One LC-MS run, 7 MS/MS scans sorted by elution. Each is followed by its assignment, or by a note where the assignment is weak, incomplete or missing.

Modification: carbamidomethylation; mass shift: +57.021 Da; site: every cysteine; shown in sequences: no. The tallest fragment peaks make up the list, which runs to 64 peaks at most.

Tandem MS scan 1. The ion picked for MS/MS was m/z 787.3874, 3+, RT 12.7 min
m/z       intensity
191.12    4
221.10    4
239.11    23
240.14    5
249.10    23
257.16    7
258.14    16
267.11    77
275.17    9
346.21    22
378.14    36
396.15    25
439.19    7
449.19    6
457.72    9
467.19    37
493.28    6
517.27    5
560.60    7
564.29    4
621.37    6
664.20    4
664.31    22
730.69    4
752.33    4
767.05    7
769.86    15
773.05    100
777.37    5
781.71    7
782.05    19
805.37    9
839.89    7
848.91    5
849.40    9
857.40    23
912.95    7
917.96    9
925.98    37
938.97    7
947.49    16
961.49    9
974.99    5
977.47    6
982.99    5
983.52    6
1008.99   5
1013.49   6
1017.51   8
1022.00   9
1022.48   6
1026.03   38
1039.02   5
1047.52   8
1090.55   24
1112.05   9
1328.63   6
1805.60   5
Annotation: a2+ = 239.11; b2-H2O+ = 249.10; y2-H2O+ = 257.16; y2-NH3+ = 258.14; b2+ = 267.11; y2+ = 275.17; y3+ = 346.21; b3-H2O+ = 378.14; b3+ = 396.15; a4+ = 439.19; b8++ = 457.72; b4+ = 467.19; y4+ = 493.28; y9++ = 517.27; b12++ = 664.31; b14++ = 769.86; p-NH3+++ = 781.71; b15++ = 805.37; b16-H2O++ = 839.89; y17-NH3++ = 938.97; y17++ = 947.49; y19-NH3++ = 1039.02; y19++ = 1047.52; y20++ = 1112.05
Best candidate: HEEAPGHRPTTNPNASK(+43.01)FAQK
Confidence: very high, 99%
Modifications: carbamylation on K17
Molecular formula: C100H154N34O33
Monoisotopic mass: 2359.1418 Da
Protein: Cysteine and glycine-rich protein 1 (CSRP1, P21291)
Protein's organism: Homo sapiens

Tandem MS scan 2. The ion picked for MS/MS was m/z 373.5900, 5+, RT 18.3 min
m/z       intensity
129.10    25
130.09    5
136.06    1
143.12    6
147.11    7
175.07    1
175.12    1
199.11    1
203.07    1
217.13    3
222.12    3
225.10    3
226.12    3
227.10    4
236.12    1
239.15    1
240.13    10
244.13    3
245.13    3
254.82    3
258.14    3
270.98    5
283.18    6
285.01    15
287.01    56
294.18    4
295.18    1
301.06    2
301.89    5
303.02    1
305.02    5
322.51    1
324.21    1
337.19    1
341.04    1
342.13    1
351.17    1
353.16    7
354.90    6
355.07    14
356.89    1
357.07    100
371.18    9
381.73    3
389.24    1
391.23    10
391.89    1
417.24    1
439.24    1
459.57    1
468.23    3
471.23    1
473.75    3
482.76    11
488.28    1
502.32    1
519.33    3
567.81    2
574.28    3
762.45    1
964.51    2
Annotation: y1-H2O+ = 129.10; y1-NH3+ = 130.09; y1+ = 147.11; b2-H2O+ = 240.13; y6+++ = 254.82; b2+ = 258.14; y2+ = 294.18; y5++ = 324.21; int(PED) = 342.13; b3-H2O+ = 371.18; y6++ = 381.73; y3+ = 391.23; y7++ = 439.24; b4-H2O+ = 468.23; y8-H2O++ = 473.75; y8++ = 482.76; y4+ = 519.33; y10++ = 567.81; y6+ = 762.45; y8+ = 964.51
Best candidate: Q(+0.98)KMPEDGLSDDKKPFK
Confidence: high, 90%
Could also be: QKMPEDGLSDDKKPFK with an M+1 precursor (very low, 5%)
The extra dalton could be deamidation or an isotope peak.
Modifications: deamidation on Q1
Molecular formula: C81H130N20O28S
Monoisotopic mass: 1862.9084 Da
Protein: Caldesmon (CALD1, Q05682)
Protein's organism: Homo sapiens

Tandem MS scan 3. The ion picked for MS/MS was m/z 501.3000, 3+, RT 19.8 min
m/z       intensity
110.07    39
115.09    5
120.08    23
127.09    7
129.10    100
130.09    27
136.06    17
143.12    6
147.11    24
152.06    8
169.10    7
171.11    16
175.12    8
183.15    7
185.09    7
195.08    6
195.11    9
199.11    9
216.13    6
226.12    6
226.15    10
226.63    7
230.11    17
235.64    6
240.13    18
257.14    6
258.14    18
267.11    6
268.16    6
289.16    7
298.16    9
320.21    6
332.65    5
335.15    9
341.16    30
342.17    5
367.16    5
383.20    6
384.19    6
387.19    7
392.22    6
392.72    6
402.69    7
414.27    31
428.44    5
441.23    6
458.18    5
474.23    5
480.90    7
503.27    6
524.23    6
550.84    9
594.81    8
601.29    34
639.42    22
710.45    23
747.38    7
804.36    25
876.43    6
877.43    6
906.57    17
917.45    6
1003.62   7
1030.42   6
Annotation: y1-H2O+ = 129.10; y1-NH3+ = 130.09; y1+ = 147.11; int(PVA) = 268.16; b5-H2O++ = 289.16; b5++ = 298.16; y6++ = 320.21; b3-H2O+ = 383.20; b3-NH3+ = 384.19; y4+ = 414.27; y11++ = 550.84; y6+ = 639.42; y7+ = 710.45; y9+ = 906.57; y10+ = 1003.62
Best candidate: (+43.01)-QKTPPPVAPKPAVK with an M+1 precursor
Confidence: high, 90%
Modifications: carbamylation on the N-terminus
Molecular formula: C69H117N19O18
Monoisotopic mass: 1499.8824 Da
Protein: Synaptopodin-2 (SYNPO2, Q9UMS6)
Protein's organism: Homo sapiens

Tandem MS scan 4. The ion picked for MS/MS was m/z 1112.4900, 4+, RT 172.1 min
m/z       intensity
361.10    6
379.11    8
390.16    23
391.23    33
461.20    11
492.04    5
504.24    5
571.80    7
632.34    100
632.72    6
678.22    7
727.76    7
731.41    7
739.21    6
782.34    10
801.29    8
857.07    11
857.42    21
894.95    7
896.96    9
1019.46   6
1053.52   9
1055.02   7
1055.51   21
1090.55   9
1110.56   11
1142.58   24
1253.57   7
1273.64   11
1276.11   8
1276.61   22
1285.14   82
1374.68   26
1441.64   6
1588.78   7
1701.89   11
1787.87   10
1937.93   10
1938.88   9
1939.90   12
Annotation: b3-H2O+ = 361.10; b3+ = 379.11; int(PYE) = 390.16; y3+ = 391.23; int(PYEA) = 461.20; y6+ = 632.34; b12-H2O++ = 678.22; b13-H2O++ = 727.76; y7+ = 731.41; b6+ = 739.21; b14++ = 801.29; y24+++ = 857.42; y17++ = 894.95; y20++ = 1055.51; y11+ = 1110.56; y12+ = 1273.64; y24-H2O++ = 1276.61; y13+ = 1374.68; y15+ = 1588.78; y16+ = 1701.89
Best candidate: MSCMDNKDGSCSVEYIPYEAGTYSLN(+0.98)VTYGGHQVPGSPFK
Confidence: low, 60%
Could also be: MSCMDNKDGSCSVEYIPYEAGTYSLNVTYGGHQVPGSPFK with an M+1 precursor (very low, 20%)
The extra dalton could be deamidation or an isotope peak.
Protein: Filamin-A (FLNA, P21333)
Protein's organism: Homo sapiens

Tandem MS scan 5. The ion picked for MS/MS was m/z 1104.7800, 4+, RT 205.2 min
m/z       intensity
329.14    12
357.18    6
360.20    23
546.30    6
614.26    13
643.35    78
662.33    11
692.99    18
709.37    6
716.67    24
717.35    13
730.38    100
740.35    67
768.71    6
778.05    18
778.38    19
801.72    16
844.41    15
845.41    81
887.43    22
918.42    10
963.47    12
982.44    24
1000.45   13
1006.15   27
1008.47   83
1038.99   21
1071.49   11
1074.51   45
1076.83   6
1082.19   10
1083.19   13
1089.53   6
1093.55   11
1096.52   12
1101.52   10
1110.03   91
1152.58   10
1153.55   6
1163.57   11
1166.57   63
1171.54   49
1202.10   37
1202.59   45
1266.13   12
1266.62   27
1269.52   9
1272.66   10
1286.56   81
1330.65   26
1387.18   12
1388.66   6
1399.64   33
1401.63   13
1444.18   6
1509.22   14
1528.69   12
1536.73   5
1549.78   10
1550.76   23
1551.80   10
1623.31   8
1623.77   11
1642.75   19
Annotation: int(AQE) = 329.14; y7-NH3++ = 357.18; y3+ = 360.20; y5+ = 546.30; b5+ = 614.26; y6+ = 643.35; b18+++ = 692.99; b19+++ = 716.67; y7+ = 730.38; b20+++ = 740.35; b21+++ = 778.05; b22+++ = 801.72; b23+++ = 844.41; y8+ = 845.41; b24+++ = 887.43; b16++ = 918.42; b17++ = 982.44; b27+++ = 1006.15; y9+ = 1008.47; b18++ = 1038.99; b19++ = 1074.51; b29+++ = 1082.19; b20-NH3++ = 1101.52; b20++ = 1110.03; b21++ = 1166.57; y10+ = 1171.54; b22++ = 1202.10; b23++ = 1266.13; b23++ M+1 = 1266.62; y11-NH3+ = 1269.52; y11+ = 1286.56; b24++ = 1330.65; b25++ = 1387.18; y12+ = 1399.64; b26++ = 1444.18; y13+ = 1528.69; y14+ = 1642.75
Best candidate: HEAFESDLAAHQDRVEQIAAIAQELNELDYYDSPSVNAR with an M+1 precursor
Confidence: high, 90%
Modifications: none
Molecular formula: C190H288N54O68
Monoisotopic mass: 4414.0738 Da
Protein: Alpha-actinin-1 (ACTN1, P12814)
Protein's organism: Homo sapiens

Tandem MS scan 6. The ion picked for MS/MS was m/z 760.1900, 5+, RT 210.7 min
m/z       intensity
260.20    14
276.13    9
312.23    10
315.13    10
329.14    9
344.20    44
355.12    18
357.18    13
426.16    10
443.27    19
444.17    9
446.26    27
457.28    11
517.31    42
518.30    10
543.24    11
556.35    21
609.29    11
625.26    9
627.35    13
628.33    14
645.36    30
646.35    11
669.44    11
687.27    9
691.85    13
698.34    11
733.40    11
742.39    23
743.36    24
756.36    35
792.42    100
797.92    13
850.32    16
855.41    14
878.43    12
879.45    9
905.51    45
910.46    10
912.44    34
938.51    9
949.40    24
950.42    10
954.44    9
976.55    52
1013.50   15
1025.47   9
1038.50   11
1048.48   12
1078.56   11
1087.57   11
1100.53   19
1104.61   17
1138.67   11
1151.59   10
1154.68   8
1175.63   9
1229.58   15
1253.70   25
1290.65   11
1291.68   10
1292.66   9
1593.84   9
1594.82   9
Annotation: y2+ = 260.20; int(FQ) = 276.13; int(LVV) = 312.23; int(QDA) = 315.13; int(EAQ) = 329.14; b3+ = 344.20; int(QVE) = 357.18; b4+ = 443.27; int(DEAQ) = 444.17; y4+ = 446.26; b5+ = 556.35; b11++ = 627.35; y6-NH3+ = 628.33; y6+ = 645.36; b6+ = 669.44; b13++ = 733.40; y7+ = 792.42; y8+ = 905.51; y9+ = 976.55; y10-NH3+ = 1087.57; y10+ = 1104.61; b10+ = 1138.67; y32+++ = 1151.59; y11+ = 1175.63; b11+ = 1253.70; y12+ = 1290.65; b15+ = 1593.84
Best candidate: MLVVLLQANRDPDAGIDEAQVEQDAQALFQAGELK with an M+1 precursor
Confidence: high, 85%
Modifications: none
Molecular formula: C164H267N45O56S
Monoisotopic mass: 3794.9149 Da
Protein: Annexin A5 (ANXA5, P08758)
Protein's organism: Homo sapiens

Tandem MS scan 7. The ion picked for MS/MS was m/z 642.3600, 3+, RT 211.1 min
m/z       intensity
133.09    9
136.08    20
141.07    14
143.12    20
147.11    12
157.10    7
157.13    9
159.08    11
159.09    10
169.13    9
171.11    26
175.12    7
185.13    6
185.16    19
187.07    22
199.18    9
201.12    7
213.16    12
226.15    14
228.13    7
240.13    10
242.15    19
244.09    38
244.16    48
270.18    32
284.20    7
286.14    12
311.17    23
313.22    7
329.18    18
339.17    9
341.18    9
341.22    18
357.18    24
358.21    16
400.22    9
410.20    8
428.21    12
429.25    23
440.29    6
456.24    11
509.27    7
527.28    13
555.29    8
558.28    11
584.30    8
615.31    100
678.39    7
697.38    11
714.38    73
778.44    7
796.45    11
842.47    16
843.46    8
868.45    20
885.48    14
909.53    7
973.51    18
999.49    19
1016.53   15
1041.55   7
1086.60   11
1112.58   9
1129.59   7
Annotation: int(GL-CO) = 143.12; y1+ = 147.11; int(GV) = 157.10; int(LA-CO) = 157.13; a2+ = 159.08; int(GL) = 171.11; int(LA) = 185.13; int(VI-CO) = 185.16; b2+ = 187.07; int(VI) = 213.16; y2-H2O+ = 226.15; int(GLA) = 242.15; b3+ = 244.09; y2+ = 244.16; int(VIG) = 270.18; int(LAV) = 284.20; a4+ = 329.18; b4-H2O+ = 339.17; y3-NH3+ = 341.18; int(GLAV) = 341.22; b4+ = 357.18; y3+ = 358.21; a5+ = 400.22; b5-H2O+ = 410.20; b5+ = 428.21; y4+ = 429.25; b6-H2O+ = 509.27; b6+ = 527.28; y5+ = 558.28; y6+ = 615.31; b8+ = 697.38; y7+ = 714.38; b9-H2O+ = 778.44; b9+ = 796.45; y8-NH3+ = 868.45; y8+ = 885.48; b10+ = 909.53; y9-NH3+ = 999.49; y9+ = 1016.53; y10-NH3+ = 1112.58; y10+ = 1129.59
Best candidate: ADGLAVIGVLMK(+43.01)VGEANPK
Confidence: high, 90%
Modifications: carbamylation on K12
Molecular formula: C84H145N23O26S
Monoisotopic mass: 1924.0452 Da
Protein: Carbonic anhydrase 1 (CA1, P00915)
Protein's organism: Homo sapiens

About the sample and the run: The sample was prepared from Homo sapiens. Recorded for this sample: material: saphenous vein tissue; clinical group: varicose vein; extract: 0.5 M NaCl extract. The protease used was trypsin. These are HCD spectra.